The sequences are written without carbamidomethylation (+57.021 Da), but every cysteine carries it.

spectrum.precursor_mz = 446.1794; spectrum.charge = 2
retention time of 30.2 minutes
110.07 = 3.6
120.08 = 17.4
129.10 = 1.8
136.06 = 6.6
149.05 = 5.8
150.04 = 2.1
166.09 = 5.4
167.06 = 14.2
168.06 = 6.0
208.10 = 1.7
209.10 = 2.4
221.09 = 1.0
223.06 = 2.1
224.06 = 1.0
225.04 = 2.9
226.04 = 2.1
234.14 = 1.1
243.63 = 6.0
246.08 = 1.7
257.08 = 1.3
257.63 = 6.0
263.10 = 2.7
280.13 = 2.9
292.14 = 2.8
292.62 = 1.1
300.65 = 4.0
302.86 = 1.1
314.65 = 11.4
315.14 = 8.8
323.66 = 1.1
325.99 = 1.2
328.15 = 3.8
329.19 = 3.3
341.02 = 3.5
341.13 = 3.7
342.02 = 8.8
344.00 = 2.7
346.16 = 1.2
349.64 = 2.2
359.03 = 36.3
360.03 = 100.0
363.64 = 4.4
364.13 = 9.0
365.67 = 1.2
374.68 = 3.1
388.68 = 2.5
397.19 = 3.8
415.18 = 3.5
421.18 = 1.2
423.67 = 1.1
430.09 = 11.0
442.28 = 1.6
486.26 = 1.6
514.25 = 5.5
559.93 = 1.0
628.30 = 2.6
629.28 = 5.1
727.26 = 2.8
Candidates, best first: {"HAHS[Phospho]VNF": "99%"}
Formula: C36H51N12O13P | Mass error: +0.7 ppm | Share of listed intensity explained: 22% | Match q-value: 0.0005 | Protein match: PDZ and LIM domain protein 5 (PDLIM5, Q96HC4) | Residues: 590-596 | Protein's organism: Homo sapiens | Stretches of unproven order: H1-A2
Peak assignments:
110.07 = 3.6 Imm-H
120.08 = 17.4 Imm-F
129.10 = 1.8 none
136.06 = 6.6 none
149.05 = 5.8 none
150.04 = 2.1 none
166.09 = 5.4 y1
167.06 = 14.2 none
168.06 = 6.0 none
208.10 = 1.7 b4-H3PO4 2+
209.10 = 2.4 b2
221.09 = 1.0 none
223.06 = 2.1 none
224.06 = 1.0 none
225.04 = 2.9 none
226.04 = 2.1 none
234.14 = 1.1 none
243.63 = 6.0 none
246.08 = 1.7 none
257.08 = 1.3 b4 2+
257.63 = 6.0 b5-H3PO4 2+
263.10 = 2.7 y2-NH3
280.13 = 2.9 y2
292.14 = 2.8 none
292.62 = 1.1 none
300.65 = 4.0 none
302.86 = 1.1 none
314.65 = 11.4 b6-H3PO4 2+
315.14 = 8.8 none
323.66 = 1.1 none
325.99 = 1.2 none
328.15 = 3.8 b3-H2O
329.19 = 3.3 none
341.02 = 3.5 none
341.13 = 3.7 none
342.02 = 8.8 none
344.00 = 2.7 none
346.16 = 1.2 b3
349.64 = 2.2 none
359.03 = 36.3 none
360.03 = 100.0 none
363.64 = 4.4 b6 2+
364.13 = 9.0 none
365.67 = 1.2 none
374.68 = 3.1 none
388.68 = 2.5 none
397.19 = 3.8 parent-H3PO4 2+
415.18 = 3.5 b4-H3PO4
421.18 = 1.2 none
423.67 = 1.1 none
430.09 = 11.0 none
442.28 = 1.6 none
486.26 = 1.6 none
514.25 = 5.5 b5-H3PO4
559.93 = 1.0 none
628.30 = 2.6 b6-H3PO4
629.28 = 5.1 none
727.26 = 2.8 none

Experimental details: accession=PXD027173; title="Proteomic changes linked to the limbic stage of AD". Sample organism: Homo sapiens. Peptides were produced with trypsin as the protease. Mass spectrometer: Q Exactive HF. Fragmentation method: HCD.